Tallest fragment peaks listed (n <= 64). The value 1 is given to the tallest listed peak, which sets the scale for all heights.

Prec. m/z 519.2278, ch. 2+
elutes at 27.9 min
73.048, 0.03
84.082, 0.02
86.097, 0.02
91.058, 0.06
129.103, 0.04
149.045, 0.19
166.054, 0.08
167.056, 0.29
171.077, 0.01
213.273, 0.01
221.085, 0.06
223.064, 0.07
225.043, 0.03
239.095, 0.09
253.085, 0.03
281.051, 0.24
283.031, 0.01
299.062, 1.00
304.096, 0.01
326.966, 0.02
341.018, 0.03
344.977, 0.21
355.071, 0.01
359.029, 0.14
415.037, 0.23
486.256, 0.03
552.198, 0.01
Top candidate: KELDPDSSM(ox), 90%
PTMs: oxidation on M9; Explained intensity: 7%; Observed mass: 1036.441 Da; Residues whose order the peaks leave open: K1-D4, P5-S7
Peak labels:
- 84.082: immonium K-NH3
- 86.097: immonium L/I
- 166.054: y1
- 253.085: y2
- 486.256: b4
- 552.198: y5

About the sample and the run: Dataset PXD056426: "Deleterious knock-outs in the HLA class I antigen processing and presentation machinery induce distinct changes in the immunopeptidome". Origin (species): Homo sapiens. Conditions of this sample: strain: HAP1; material: cultured cells; extract: HLA class I immunopeptides (W6/32 immunoprecipitation). No protease digestion was performed before the peptides were measured. Fragmentation was carried out by HCD, with Q Exactive HF as the instrument.